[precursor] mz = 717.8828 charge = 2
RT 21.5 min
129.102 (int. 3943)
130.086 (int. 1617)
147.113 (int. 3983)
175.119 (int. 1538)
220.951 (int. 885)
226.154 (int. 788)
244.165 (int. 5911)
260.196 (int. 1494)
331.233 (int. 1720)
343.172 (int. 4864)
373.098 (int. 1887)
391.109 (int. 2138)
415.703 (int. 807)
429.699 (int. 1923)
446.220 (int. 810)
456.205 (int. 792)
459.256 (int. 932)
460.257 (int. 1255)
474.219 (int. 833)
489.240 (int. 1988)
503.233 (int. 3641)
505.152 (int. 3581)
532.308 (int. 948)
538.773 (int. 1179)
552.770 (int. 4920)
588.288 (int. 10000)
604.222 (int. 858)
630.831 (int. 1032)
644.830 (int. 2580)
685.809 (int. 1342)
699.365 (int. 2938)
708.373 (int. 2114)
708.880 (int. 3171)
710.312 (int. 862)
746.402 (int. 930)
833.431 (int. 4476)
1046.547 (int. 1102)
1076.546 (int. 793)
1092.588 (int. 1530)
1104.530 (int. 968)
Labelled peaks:
147.11 → y1+
260.20 → y2+
331.23 → y3+
1092.59 → y10+
343.17 → b3+
429.70 → b8++
503.23 → b9++
1104.53 → b10+
552.77 → b10++
588.29 → b11++
644.83 → b12++
129.10 → y1-H2O+
130.09 → y1-NH3+
708.88 → precursor-H2O++
Interpretation: ARDPHSGHFVALK
Match probability: 99%
Lower-ranked matches: none in contention
Modifications: none; Monoisotopic mass: 1433.7528 Da; Intensity explained: 52%; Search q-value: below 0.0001; Protein's organism: Homo sapiens; Order taken from the database: A1-D3, P4-H8

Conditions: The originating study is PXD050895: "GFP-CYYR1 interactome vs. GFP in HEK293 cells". The sample originates from Homo sapiens. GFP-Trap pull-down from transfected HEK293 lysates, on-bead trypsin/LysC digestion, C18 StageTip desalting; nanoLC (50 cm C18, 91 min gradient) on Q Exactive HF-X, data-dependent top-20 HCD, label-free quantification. Conditions of this sample: strain: HEK293; material: cell lysate; extract: GFP-Trap affinity pull-down. Cleavage enzyme: trypsin. The instrument was Q Exactive HF-X, and the fragmentation method was HCD.